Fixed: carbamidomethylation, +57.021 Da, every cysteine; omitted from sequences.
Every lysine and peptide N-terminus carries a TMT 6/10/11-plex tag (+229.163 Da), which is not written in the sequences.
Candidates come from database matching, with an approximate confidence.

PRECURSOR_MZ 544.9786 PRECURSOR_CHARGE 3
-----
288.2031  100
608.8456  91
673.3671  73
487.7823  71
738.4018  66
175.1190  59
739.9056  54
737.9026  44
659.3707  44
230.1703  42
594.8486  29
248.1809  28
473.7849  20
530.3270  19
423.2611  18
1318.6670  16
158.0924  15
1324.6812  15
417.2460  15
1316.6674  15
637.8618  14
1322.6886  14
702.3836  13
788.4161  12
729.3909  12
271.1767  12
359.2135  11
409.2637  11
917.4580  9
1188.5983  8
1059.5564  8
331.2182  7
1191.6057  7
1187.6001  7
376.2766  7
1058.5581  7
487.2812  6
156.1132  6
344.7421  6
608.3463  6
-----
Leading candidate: EKEELEEIR (99%)
Elemental formula: C65[13C]8H123N15[15N]2O24 | Theoretical neutral mass: 1631.9136 Da | Precursor mass error: +0.2 ppm | Explained intensity: 58% | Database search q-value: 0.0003 | Measured neutral mass: 1631.914 Da | Residues whose order the peaks leave open: L5-E6
Peak assignments:
* 175.1190 = y1
* 288.2031 = y2
* 417.2460 = y3
* 659.3707 = y5
* 788.4161 = y6
* 917.4580 = y7
* 637.8618 = y8++
* 359.2135 = b1
* 423.2611 = b3++
* 487.7823 = b4++
* 608.8456 = b6++
* 673.3671 = b7++
* 158.0924 = y1-NH3
* 271.1767 = y2-NH3
* 331.2182 = a1
* 230.1703 = whole tag

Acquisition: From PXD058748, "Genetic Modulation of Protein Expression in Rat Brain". This sample is of Rattus norvegicus origin. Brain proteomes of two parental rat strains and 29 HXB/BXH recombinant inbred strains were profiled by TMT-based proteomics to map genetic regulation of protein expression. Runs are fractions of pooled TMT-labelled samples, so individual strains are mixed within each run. Experimental condition: material: whole brain. Cleaved with trypsin. The mass spectrometer used was Orbitrap Fusion, with HCD as the fragmentation method.